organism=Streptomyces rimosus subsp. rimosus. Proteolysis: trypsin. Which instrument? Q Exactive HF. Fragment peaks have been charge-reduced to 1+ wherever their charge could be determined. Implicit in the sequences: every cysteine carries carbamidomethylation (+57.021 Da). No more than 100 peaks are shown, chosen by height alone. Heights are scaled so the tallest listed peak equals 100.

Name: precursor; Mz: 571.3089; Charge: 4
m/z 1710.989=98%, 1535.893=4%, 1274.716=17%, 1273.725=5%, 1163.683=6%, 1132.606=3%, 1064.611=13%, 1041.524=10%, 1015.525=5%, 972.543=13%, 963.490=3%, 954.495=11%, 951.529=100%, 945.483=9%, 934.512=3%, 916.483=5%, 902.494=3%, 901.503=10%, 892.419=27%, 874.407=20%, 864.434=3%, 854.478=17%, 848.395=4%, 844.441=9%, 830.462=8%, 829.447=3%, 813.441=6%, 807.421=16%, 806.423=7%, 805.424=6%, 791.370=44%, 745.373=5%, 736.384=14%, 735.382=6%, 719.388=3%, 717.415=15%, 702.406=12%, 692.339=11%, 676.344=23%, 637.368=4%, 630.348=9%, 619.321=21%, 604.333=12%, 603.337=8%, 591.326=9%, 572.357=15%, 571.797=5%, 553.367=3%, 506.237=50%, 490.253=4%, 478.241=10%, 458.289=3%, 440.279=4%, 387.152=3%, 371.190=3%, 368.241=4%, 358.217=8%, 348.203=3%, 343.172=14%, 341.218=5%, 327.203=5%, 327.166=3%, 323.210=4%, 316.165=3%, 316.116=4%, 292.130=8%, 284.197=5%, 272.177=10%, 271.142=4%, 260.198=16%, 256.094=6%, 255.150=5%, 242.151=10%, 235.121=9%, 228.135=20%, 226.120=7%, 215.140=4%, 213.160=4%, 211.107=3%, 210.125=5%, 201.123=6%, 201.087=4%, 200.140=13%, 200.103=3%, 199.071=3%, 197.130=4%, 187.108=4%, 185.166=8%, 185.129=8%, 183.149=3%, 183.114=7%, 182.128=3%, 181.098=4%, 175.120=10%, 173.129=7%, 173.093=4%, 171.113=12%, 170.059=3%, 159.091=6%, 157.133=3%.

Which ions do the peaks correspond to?
int(LG) (171.113), int(TV-CO) (173.129), int(TV-H2O) (183.114), int(VI-CO) (185.166), int(IT-H2O) (197.130), int(VQ-CO) (200.140), int(TV) (201.123), int(VI) (213.160), int(IT) (215.140), int(VQ) (228.135), int(PH) (235.121), y2 (260.198), int(VQV) (327.203), int(QVI) (341.218), b3 (343.172), int(IPH) (348.203), a4 (478.241), b4 (506.237), a5 (591.326), y5 (604.333), b5 (619.321), y11-H2O++ (637.368), b6 (676.344), int(PHITNE) (692.339), y6 (717.415), b7 (791.370), y7 (854.478), b8-H2O (874.407), b8 (892.419), y8 (951.529), y9 (1064.611), y10 (1163.683), y11-H2O (1273.725), y11-NH3 (1274.716)

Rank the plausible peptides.
RGEYLGDTVQVIPHITNEIK (0.99)